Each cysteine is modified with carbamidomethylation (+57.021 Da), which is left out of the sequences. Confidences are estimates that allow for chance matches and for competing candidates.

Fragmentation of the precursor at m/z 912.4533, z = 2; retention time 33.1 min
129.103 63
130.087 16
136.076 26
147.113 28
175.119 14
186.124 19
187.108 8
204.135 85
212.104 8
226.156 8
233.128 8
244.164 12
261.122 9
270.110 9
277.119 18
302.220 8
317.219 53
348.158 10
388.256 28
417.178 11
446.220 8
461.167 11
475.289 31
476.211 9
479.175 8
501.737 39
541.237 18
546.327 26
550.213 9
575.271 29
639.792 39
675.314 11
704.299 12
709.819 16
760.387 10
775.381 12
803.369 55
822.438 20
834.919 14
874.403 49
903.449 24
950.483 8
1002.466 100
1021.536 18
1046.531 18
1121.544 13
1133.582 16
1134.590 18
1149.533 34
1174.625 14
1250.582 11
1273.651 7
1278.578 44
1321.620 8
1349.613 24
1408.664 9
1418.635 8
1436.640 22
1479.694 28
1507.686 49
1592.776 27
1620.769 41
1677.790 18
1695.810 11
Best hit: [+26.0157]-EGGRDYVAQFEASALGK, 0.60 / other, 0.40
Neutral mass: 1822.892 Da
Matched peaks: y1 = 147.113, y2 = 204.135, y3 = 317.219, y4 = 388.256, y5 = 475.289, y6 = 546.327, y8 = 822.438, y10 = 1021.536, y16^2 = 834.919, b3 = 270.110, b5 = 541.237, b6 = 704.299, b7 = 803.369, b8 = 874.403, b9 = 1002.466, b9^2 = 501.737, b10 = 1149.533, b10^2 = 575.271, b11 = 1278.578, b11^2 = 639.792, b12 = 1349.613, b12^2 = 675.314, b13 = 1436.640, b14 = 1507.686, b15 = 1620.769, b16 = 1677.790, y1-H2O = 129.103, y1-NH3 = 130.087, y2-H2O = 186.124, y2-NH3 = 187.108, b13-H2O = 1418.635, b13-H2O^2 = 709.819, a10 = 1121.544, a11 = 1250.582, a12 = 1321.620, a14 = 1479.694, a15 = 1592.776, precursor-H2O^2 = 903.449, int. FE = 277.119, int. FEA = 348.158, imm. Y = 136.076

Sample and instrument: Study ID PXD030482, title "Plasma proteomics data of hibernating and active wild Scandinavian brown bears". This one is from Ursus arctos arctos. Sample details: material: blood plasma (EDTA); extract: 50K MWCO filter permeate. The protease here was trypsin. Instrument = Q Exactive HF; fragmentation = HCD.